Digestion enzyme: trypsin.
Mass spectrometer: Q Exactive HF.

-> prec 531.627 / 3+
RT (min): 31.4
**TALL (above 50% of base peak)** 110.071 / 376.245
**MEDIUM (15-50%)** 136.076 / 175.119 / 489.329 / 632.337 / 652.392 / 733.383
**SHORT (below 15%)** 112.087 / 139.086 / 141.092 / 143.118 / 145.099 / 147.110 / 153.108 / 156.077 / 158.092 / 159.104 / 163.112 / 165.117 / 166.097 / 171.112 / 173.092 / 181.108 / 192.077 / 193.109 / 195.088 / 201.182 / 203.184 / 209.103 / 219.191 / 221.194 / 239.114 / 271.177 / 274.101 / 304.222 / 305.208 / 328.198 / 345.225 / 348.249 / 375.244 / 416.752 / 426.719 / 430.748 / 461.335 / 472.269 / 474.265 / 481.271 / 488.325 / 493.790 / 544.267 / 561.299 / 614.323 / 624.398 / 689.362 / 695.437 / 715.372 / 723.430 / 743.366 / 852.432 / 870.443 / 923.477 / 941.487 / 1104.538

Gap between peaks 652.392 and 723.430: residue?
That is a gap of 71.038, so it matches alanine (A) (residue mass 71.037).

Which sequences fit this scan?
(+304.21)-AIYAHTASEGLR (prob. 0.99)

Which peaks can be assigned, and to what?
mz,ion
175.119,y1
345.225,y3
474.265,y4
561.299,y5
632.337,y6
733.383,y7
870.443,y8
941.487,y9
1104.538,y10
376.245,b1
489.329,b2
652.392,b3
723.430,b4
430.748,b5^2
481.271,b6^2
158.092,y1-17
271.177,y2-17
328.198,y3-17
544.267,y5-17
614.323,y6-18
715.372,y7-18
852.432,y8-18
426.719,y8-18^2
923.477,y9-18
472.269,b6-18^2
348.249,a1
461.335,a2
624.398,a3
695.437,a4
143.118,int GL-28
171.112,int GL
173.092,int TA
181.108,int AH-28
209.103,int AH
239.114,int HT
274.101,int SEG
110.071,immonium H
112.087,immonium R-17
136.076,immonium Y
305.208,tag ion

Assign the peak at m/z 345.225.
m/z 345.225 corresponds to y3, i.e. the last 3 residues (GLR), charge 1+.

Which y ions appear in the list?
y1, y3, y4, y5, y6, y7, y8, y9 and y10.

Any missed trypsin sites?
No site was missed.

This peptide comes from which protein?
Collagen alpha-1(XIV) chain (COL14A1, A0A452FPV4), residues 424 to 435; number of other genes with the same peptide: 8.